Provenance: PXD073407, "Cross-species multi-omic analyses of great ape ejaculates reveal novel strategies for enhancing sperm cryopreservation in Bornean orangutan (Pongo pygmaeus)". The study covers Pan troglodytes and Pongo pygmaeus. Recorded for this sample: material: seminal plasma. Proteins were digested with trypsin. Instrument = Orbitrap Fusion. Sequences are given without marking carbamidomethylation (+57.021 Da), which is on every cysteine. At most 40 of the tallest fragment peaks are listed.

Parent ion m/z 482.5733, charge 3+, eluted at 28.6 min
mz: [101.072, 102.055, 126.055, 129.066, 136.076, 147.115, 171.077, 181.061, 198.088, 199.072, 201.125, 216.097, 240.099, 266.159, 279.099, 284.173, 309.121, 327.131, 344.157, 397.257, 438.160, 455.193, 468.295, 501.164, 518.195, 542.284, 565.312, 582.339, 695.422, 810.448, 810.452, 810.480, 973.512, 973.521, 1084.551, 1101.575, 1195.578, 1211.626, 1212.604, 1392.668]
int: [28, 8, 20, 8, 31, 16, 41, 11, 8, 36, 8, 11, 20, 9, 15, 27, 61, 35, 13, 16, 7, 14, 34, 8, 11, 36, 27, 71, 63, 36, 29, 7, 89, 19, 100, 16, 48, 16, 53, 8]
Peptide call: ESQQYDLNALHK (99%)
Modifications: none; Elemental formula: C62H96N18O22; Calculated monoisotopic mass: 1444.6947 Da; Precursor error: +2.4 ppm; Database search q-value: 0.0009; Protein match: Semenogelin-2 (SEMG2, P0C7A5); Residues: 81-92; Protein's organism: Pongo pygmaeus; Measured neutral mass: 1444.698 Da
Peaks accounted for:
| m/z | ion |
|---|---|
| 147.115 | y1 +K |
| 284.173 | y2 +H |
| 397.257 | y3 +L |
| 468.295 | y4 +A |
| 582.339 | y5 +N |
| 695.422 | y6 +L |
| 810.448 | y7 +D |
| 973.512 | y8 +Y |
| 1101.575 | y9 +Q |
| 565.312 | y5-NH3 |
| 1084.551 | y9-NH3 |
| 542.284 | y9-H2O 2+ |
| 1211.626 | y10-H2O |
| 1212.604 | y10-NH3 |
| 199.072 | b2-H2O |
| 327.131 | b3-H2O |
| 455.193 | b4-H2O |
| 102.055 | a1 |
| 198.088 | int(SQ-H2O) |
| 216.097 | int(SQ) |
| 279.099 | int(YD) |
| 344.157 | int(SQQ) |
| 101.072 | Imm-Q |
| 136.076 | Imm-Y |